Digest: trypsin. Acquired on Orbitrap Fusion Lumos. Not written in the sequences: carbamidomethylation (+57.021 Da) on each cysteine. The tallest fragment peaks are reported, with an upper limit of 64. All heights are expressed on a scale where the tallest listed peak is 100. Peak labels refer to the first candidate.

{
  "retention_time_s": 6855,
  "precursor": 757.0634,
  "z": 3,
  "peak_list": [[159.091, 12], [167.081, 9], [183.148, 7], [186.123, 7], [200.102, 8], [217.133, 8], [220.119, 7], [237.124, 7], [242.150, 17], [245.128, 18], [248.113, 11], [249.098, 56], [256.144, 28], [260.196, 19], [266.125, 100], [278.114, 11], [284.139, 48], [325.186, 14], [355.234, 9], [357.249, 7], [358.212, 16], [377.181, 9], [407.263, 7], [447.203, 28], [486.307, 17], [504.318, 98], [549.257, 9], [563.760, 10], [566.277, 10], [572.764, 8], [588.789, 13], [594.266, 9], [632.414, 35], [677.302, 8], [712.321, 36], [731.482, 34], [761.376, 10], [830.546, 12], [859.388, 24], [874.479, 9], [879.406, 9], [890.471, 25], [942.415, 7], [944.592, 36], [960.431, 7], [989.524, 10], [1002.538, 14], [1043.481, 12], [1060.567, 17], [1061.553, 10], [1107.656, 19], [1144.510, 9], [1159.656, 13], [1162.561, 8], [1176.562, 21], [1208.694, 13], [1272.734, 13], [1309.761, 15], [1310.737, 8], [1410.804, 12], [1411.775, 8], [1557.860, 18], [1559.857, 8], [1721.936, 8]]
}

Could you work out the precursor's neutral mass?
First m/z − 1.00728, then × 3: 2268.168 Da.

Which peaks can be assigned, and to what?
| m/z | ion |
|---|---|
| 260.196 | y2 +LK |
| 407.263 | y3 +F |
| 504.318 | y4 +P |
| 632.414 | y5 +K |
| 731.482 | y6 +V |
| 830.546 | y7 +V |
| 944.592 | y8 +N |
| 1107.656 | y9 +Y |
| 1208.694 | y10 +T |
| 1309.761 | y11 +T |
| 1410.804 | y12 +T |
| 1557.860 | y13 +F |
| 1002.538 | y16++ +PWY |
| 266.125 | b2 +HQ |
| 549.257 | b4 +PW |
| 712.321 | b5 +Y |
| 859.388 | b6 +F |
| 960.431 | b7 +T |
| 486.307 | y4-H2O |
| 248.113 | b2-H2O |
| 249.098 | b2-NH3 |
| 942.415 | b7-H2O |
| 1043.481 | b8-H2O |
| 1144.510 | b9-H2O |
| 572.764 | b9-H2O++ |
| 217.133 | int(PF-CO) |
| 245.128 | int(PF) |
| 256.144 | int(PW-CO) |
| 278.114 | int(YN) |
| 284.139 | int(PW) |
| 358.212 | int(PFL) |
| 377.181 | int(YNV) |
| 447.203 | int(PWY) |
| 159.091 | W immonium |

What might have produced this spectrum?
1. HQPWYFTTTYNVVKPFLK | 0.99

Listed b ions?
b2, b4, b5, b6 and b7.

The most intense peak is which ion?
Peak m/z 266.125 -> b2: the first 2 residues (HQ), charge 1+.